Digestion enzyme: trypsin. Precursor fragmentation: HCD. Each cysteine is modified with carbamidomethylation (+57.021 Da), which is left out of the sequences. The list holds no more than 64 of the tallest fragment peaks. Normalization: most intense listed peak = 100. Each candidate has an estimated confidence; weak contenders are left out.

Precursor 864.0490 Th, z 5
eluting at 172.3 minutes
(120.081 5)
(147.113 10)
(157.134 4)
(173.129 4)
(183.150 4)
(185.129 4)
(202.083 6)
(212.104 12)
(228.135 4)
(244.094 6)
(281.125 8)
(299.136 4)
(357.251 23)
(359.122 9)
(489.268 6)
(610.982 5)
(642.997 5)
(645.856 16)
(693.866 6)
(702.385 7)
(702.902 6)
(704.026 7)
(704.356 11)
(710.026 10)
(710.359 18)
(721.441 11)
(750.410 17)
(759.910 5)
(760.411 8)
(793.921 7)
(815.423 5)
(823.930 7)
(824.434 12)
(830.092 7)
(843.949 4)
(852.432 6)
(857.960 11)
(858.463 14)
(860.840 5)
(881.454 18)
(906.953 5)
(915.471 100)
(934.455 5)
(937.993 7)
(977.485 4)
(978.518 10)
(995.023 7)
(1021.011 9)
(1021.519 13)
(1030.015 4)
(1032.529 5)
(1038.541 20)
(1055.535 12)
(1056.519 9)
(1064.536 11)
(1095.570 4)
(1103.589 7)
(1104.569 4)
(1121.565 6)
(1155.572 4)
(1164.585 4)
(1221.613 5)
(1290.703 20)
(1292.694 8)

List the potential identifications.
IAAGDRLRGQYQGLSQDPNSLSNLDQDLPNNMIHQVPIK
Reliability: very strong

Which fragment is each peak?
b17²⁺ 915.47; y3 357.25; y11 1290.70; y18²⁺ 1038.54; y15²⁺ 881.45; b20³⁺ 13C 710.36; b14²⁺ 750.41; y11²⁺ 645.86; b16²⁺ 13C 858.46; b19²⁺ 13C 1021.52; y14²⁺ 13C 824.43; internal PN 212.10; b20-H2O²⁺ 1055.54; b16²⁺ 857.96; y6 721.44; b20²⁺ 1064.54; b20³⁺ 710.03; y1 147.11; internal DQD 359.12; b19²⁺ 1021.01; internal PNS-H2O 281.13; y13²⁺ 13C 760.41; b15²⁺ 793.92; y17²⁺ 995.02; y16²⁺ 937.99; y14²⁺ 823.93; y12²⁺ 702.39; internal NS 202.08; b13²⁺ 693.87; b24³⁺ 852.43; internal QD 244.09; y14-NH3²⁺ 815.42; b17-NH3²⁺ 906.95; b23²⁺ 1221.61; y13²⁺ 759.91; b18³⁺ 643.00; a2 157.13; internal PNS 299.14; b2 185.13; y18-NH3²⁺ 1030.02; y26³⁺ 977.49; b22²⁺ 1164.59; b22-H2O²⁺ 1155.57; internal NL 228.14

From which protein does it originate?
UDP-glucose:glycoprotein glucosyltransferase 1 (UGGT1, Q9NYU2), residues 1428 to 1466.